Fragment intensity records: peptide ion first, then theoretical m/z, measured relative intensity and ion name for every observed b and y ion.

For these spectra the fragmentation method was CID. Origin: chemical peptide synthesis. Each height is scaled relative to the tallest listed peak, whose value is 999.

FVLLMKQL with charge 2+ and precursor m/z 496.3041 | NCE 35
247.144 400 b2
260.160 80 y2
360.228 220 b3
366.727 10 b6²⁺
373.236 70 y6²⁺
388.255 140 y3
422.770 40 y7²⁺
430.757 130 b7²⁺
473.312 460 b4
519.296 400 y4
604.353 180 b5
632.380 330 y5
732.448 150 b6
745.464 999 y6
860.506 350 b7

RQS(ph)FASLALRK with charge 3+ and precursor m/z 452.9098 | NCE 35
147.113 40 y1
208.653 10 y3²⁺
226.586 10 b3²⁺
244.171 140 y4²⁺
285.167 110 b2
300.713 230 y5²⁺
303.214 70 y2
335.639 70 b5²⁺
344.229 410 y6²⁺
379.155 110 b6²⁺
379.748 70 y7²⁺
416.298 440 y3
435.697 60 b7²⁺
471.216 20 b8²⁺
487.335 999 y4
527.758 10 b9²⁺
536.781 50 y9²⁺
599.234 80 b4
600.419 280 y5
605.808 160 b10²⁺
670.271 230 b5
687.451 290 y6
757.303 80 b6
758.488 40 y7
870.387 30 b7
941.424 10 b8

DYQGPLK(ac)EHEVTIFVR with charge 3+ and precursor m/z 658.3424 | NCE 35
279.098 50 b2
407.156 50 b3
421.256 10 y3
464.178 40 b4
500.782 10 y8²⁺
565.304 400 y9²⁺
620.286 40 b10²⁺
635.388 30 y5
650.356 40 y10²⁺
755.425 250 y12²⁺
783.936 999 y13²⁺
844.420 20 b7
847.965 130 y14²⁺

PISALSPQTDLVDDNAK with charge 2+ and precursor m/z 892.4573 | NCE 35
298.176 30 b3
332.193 20 y3
369.213 60 b4
447.220 50 y4
482.297 100 b5
562.247 100 y5
569.329 180 b6
608.296 30 y11²⁺
651.812 20 y12²⁺
661.315 50 y6
774.399 70 y7
787.389 70 y15²⁺
794.441 20 b8
990.474 60 y9
1010.515 40 b10
1118.532 20 y10
1123.599 20 b11
1215.585 999 y11
1222.668 70 b12
1302.617 619 y12
1337.695 60 b13
1415.701 100 y13
1452.722 30 b14
1486.738 40 y14
1573.770 70 y15
1637.802 10 b16

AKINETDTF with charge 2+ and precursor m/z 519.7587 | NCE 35
166.086 484 y1
200.139 182 b2
267.134 333 y2
313.223 91 b3
329.182 30 b6²⁺
382.161 182 y3
427.266 212 b4
437.219 484 b8²⁺
483.209 545 y4
484.240 182 y8²⁺
556.309 666 b5
612.251 182 y5
657.357 242 b6
726.294 121 y6
772.384 303 b7
839.378 212 y7
873.431 999 b8

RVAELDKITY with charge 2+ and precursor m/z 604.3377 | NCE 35
182.081 60 y1
256.177 10 b2
283.129 410 y2
327.214 50 b3
396.213 50 y3
406.735 70 b7²⁺
441.234 20 y7²⁺
456.257 240 b4
463.277 659 b8²⁺
513.801 999 b9²⁺
524.308 100 y4
526.287 20 y9²⁺
569.341 270 b5
639.335 30 y5
684.367 500 b6
752.419 60 y6
812.462 609 b7
881.461 20 y7
925.547 500 b8
1026.594 60 b9
1051.567 10 y9